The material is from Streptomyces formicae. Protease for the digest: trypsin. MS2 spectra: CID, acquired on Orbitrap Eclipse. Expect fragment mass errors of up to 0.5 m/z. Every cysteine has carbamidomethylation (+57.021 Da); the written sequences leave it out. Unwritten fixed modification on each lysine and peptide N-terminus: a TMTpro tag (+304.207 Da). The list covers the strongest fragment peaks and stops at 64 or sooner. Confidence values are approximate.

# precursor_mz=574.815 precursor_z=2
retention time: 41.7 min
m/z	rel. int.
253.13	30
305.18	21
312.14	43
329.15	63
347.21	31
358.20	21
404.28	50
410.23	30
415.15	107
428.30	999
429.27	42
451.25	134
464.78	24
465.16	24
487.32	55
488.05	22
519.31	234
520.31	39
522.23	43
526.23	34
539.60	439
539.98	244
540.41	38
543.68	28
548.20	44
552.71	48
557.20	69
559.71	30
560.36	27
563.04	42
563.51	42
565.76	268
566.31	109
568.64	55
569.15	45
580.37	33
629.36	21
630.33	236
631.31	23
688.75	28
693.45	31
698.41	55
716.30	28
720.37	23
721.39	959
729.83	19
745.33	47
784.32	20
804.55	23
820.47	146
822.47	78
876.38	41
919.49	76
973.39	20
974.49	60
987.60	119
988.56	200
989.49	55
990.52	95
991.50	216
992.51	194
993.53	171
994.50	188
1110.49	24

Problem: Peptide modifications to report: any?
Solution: No modifications to list.

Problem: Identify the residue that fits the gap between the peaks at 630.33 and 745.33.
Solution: A residue mass of 115.03, that of aspartate (D), matches the observed gap of 115.00.

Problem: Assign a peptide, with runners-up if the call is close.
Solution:
#1 VDSDVPGR (prob. 99%)

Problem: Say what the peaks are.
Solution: {"312.14": "y3-NH3", "329.15": "y3", "404.28": "b1", "410.23": "y4-H2O", "428.30": "y4", "429.27": "y4 isotope", "519.31": "b2", "520.31": "b2 isotope", "526.23": "y5-NH3", "565.76": "parent-H2O(2+)", "630.33": "y6", "631.31": "y6 isotope", "721.39": "b4", "745.33": "y7", "820.47": "b5", "974.49": "b7"}

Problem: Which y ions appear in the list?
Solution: y3, y4, y6 and y7.

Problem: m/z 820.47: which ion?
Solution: The signal at m/z 820.47 is annotated b5: the first 5 residues (VDSDV), charge 1+.

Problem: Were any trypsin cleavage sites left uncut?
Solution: No missed cleavages.